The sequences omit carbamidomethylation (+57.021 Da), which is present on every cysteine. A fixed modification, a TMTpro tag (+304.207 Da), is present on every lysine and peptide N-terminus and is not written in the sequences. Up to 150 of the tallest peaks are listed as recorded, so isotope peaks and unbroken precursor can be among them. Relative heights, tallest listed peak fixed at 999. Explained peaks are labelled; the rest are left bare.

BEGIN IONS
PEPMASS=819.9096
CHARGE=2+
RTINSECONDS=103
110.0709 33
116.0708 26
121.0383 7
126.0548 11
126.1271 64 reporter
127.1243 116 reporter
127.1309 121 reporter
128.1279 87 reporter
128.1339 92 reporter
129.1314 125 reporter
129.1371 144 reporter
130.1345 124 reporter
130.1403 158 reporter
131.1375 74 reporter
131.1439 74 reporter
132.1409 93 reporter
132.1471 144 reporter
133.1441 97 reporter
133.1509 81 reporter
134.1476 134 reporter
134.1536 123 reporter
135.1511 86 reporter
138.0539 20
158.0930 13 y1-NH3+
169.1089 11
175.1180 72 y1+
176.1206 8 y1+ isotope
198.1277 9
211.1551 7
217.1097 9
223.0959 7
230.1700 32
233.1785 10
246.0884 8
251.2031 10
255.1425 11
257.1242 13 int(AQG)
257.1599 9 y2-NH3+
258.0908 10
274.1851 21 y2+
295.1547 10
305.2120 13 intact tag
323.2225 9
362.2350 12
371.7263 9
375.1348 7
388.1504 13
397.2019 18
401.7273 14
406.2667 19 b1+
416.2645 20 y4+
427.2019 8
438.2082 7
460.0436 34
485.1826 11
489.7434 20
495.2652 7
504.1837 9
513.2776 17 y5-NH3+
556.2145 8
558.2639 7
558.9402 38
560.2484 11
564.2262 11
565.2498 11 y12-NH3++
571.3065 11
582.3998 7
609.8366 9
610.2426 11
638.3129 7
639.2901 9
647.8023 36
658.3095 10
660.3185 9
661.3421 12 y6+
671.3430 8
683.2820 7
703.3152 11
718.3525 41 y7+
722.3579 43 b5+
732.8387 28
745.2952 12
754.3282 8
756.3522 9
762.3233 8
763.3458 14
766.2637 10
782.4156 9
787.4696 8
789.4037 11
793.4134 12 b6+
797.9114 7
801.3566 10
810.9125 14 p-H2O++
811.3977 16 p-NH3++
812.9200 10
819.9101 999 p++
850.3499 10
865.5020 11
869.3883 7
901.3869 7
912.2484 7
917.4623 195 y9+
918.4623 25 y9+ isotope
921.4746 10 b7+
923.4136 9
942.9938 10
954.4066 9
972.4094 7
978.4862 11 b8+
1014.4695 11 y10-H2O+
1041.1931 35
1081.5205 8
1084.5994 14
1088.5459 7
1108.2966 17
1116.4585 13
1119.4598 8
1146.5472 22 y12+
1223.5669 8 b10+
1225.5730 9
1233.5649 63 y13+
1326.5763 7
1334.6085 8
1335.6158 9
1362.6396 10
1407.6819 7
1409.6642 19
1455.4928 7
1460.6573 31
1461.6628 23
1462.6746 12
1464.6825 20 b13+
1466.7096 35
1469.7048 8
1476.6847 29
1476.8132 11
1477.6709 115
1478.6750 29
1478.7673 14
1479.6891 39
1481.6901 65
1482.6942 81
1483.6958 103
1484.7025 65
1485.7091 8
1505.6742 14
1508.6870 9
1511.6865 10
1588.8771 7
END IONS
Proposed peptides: {"TSGGDAQGMNAAVR": 0.99}
Modifications: only the fixed ones
Molecular formula: C59[13C]7H112N20[15N]2O24S
Monoisotopic mass: 1637.8116 Da
Precursor error: -4.2 ppm
Cleavages seen: 9 of 13
Observed mass: 1637.805 Da
Residues whose order the peaks leave open: G3-D5, M9-N10

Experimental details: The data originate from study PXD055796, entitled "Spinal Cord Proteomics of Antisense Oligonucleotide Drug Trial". This sample is of Homo sapiens origin. Conditions of this sample: run type: fraction series; material: spinal cord tissue; extract: high-pH reversed-phase peptide fraction; fraction: 49. Proteins were digested with trypsin. The mass spectrometer used was Orbitrap Astral, with HCD as the fragmentation method.